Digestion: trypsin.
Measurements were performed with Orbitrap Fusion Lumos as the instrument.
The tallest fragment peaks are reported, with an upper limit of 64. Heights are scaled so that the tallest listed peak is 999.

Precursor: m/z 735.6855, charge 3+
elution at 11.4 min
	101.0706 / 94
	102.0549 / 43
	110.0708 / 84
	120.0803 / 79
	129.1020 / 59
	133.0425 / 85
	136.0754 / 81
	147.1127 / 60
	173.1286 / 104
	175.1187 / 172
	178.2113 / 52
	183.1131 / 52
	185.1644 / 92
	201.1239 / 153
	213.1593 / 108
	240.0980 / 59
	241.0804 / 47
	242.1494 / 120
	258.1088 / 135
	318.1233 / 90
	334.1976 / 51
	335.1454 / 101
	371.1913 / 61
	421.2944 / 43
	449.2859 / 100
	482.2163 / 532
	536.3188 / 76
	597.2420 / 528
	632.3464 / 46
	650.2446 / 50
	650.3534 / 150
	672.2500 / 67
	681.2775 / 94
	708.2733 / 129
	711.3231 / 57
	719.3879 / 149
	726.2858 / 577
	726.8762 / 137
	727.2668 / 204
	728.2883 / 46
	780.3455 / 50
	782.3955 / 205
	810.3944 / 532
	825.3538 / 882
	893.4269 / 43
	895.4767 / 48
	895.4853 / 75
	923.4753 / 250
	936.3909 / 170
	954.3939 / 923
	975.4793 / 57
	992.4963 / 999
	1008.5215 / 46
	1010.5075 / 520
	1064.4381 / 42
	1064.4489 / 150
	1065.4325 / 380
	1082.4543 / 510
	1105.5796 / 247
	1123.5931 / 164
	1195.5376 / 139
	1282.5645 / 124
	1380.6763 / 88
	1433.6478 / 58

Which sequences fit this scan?
VLVHSNC(cam)LSLQEVEDFC(cam)R, probability 99%

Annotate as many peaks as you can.
y1 (175.1187) | y2 (335.1454) | y3 (482.2163) | y4 (597.2420) | y5 (726.2858) | y6 (825.3538) | y7 (954.3939) | y8 (1082.4543) | y9 (1195.5376) | y10 (1282.5645) | b2 (213.1593) | b4 (449.2859) | b5 (536.3188) | b6 (650.3534) | b7 (810.3944) | b8 (923.4753) | b9 (1010.5075) | b10 (1123.5931) | y2-17 (318.1233) | y5-18 (708.2733) | y7-18 (936.3909) | y8-18 (1064.4489) | y8-17 (1065.4325) | b6-18 (632.3464) | b9-18 (992.4963) | b10-18 (1105.5796) | a2 (185.1644) | a4 (421.2944) | a7 (782.3955) | a8 (895.4767) | internal-LS-28 (173.1286) | internal-LS-18 (183.1131) | internal-LS (201.1239) | internal-QE-18 (240.0980) | internal-LQ (242.1494) | internal-QE (258.1088) | internal-LQE (371.1913) | imm. Q (101.0706) | imm. E (102.0549) | imm. H (110.0708) | imm. F (120.0803) | imm. C(cam) (133.0425)

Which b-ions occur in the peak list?
b2, b4, b5, b6, b7, b8, b9 and b10.